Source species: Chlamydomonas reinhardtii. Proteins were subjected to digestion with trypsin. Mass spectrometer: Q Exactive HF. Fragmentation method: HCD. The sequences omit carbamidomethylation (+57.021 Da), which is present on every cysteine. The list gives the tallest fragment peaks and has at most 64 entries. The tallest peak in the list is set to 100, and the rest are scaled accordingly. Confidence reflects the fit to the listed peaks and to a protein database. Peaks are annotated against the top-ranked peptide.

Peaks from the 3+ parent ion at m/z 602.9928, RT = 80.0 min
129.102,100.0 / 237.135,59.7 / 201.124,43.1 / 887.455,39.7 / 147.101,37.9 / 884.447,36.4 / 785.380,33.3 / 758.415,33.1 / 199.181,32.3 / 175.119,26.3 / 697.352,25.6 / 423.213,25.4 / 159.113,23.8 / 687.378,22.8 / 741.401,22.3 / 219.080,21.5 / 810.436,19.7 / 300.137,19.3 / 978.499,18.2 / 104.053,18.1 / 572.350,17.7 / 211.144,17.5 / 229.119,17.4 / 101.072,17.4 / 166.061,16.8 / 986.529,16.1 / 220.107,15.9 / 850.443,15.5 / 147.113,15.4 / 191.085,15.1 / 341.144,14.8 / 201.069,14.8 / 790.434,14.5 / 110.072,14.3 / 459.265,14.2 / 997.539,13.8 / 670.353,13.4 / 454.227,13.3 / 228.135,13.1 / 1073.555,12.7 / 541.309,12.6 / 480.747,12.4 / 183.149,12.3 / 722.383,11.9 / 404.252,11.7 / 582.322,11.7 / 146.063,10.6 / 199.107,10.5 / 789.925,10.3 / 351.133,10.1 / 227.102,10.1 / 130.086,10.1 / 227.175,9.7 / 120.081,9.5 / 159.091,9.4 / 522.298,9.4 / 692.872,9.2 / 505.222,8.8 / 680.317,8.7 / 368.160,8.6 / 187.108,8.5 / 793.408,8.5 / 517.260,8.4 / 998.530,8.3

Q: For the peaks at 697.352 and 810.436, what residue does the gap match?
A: The two peaks differ by 113.084; this matches leucine or isoleucine (L/I), residue mass 113.084.

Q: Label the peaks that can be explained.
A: y1 +K 147.113, y4 +GTV 404.252, y5 +H 541.309, y6 +E 670.353, y7 +D 785.380, y8 +V 884.447, y9 +L 997.539, y14²⁺ 789.925, b2 +DI 229.119, b6 697.352, b7 +L 810.436, y1-H2O 129.102, y1-NH3 130.086, b7-NH3 793.408, a2 201.124, internal PEN 341.144, internal PENL 454.227, imm(H) 110.072

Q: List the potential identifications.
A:
1. DIKPENLLVDEHGTVK, 98%